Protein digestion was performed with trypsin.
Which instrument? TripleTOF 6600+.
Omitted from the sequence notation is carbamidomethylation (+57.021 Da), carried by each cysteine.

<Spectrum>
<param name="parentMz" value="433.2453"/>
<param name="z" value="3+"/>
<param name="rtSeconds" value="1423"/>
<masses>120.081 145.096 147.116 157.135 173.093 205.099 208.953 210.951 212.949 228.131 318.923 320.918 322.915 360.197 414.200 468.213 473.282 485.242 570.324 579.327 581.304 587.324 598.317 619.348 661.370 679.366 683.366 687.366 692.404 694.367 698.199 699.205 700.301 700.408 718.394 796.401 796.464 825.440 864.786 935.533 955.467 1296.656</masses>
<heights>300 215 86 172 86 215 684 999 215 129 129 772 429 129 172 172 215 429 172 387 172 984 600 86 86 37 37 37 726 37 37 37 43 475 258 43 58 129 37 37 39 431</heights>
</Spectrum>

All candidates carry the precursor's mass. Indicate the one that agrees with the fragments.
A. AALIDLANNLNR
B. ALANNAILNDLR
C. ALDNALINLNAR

C, i.e. ALDNALINLNAR.

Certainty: very high
Peak identities: 157.135 [a(2)+], 360.197 [y(3)+], 414.200 [b(4)+], 468.213 [b(5)-NH3+], 473.282 [y(4)+], 485.242 [b(5)+], 570.324 [a(6)+], 587.324 [y(5)+], 598.317 [b(6)+], 694.367 [b(7)-NH3+], 700.408 [y(6)+], 796.464 [y(7)-NH3+], 825.440 [b(8)+]